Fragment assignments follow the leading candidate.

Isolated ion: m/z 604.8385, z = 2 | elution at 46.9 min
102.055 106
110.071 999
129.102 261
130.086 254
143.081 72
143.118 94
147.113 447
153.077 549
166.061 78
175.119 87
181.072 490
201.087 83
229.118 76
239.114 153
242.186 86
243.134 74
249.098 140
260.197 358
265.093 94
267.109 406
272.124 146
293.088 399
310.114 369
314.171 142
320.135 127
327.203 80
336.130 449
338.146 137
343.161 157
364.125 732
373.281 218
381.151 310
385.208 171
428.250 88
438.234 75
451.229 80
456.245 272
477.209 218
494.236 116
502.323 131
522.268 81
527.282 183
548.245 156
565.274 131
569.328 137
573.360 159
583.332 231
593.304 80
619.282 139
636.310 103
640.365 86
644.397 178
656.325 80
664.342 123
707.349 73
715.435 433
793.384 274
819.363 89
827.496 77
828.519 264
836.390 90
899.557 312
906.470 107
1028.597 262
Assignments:
| m/z | ion |
|---|---|
| 147.113 | y1 |
| 260.197 | y2 |
| 373.281 | y3 |
| 502.323 | y4 |
| 573.360 | y5 |
| 644.397 | y6 |
| 715.435 | y7 |
| 828.519 | y8 |
| 899.557 | y9 |
| 1028.597 | y10 |
| 181.072 | b1 |
| 310.114 | b2 |
| 381.151 | b3 |
| 494.236 | b4 |
| 565.274 | b5 |
| 636.310 | b6 |
| 707.349 | b7 |
| 836.390 | b8 |
| 129.102 | y1-H2O |
| 130.086 | y1-NH3 |
| 242.186 | y2-H2O |
| 153.077 | a1 |
| 143.081 | internal AA |
| 201.087 | internal EA |
| 243.134 | internal EL |
| 272.124 | internal AAE |
| 314.171 | internal EAL |
| 327.203 | internal ALAA |
| 343.161 | internal AAAE |
| 385.208 | internal EALA |
| 102.055 | imm. E |
| 110.071 | imm. H |
Assignment: (+43.01)-HEALAAAELLK
Match probability: 99%
Also possible: nothing close
Mods: carbamylation on the N-terminus | Chemical formula: C53H89N15O17 | Calculated monoisotopic mass: 1207.6561 Da | Backbone bonds with an ion: 10 of 10 | Protein's organism: Homo sapiens | Observed mass: 1207.662 Da | Residues the ladder does not order: none

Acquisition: organism=Homo sapiens. Sample conditions: clinical group: histologically normal; time: adult; material: lung; extract: basic reversed-phase peptide fractionation; method: basic reversed-phase fractionation, LTQ Orbitrap Velos; fraction: 11. Fragment ions were generated by HCD.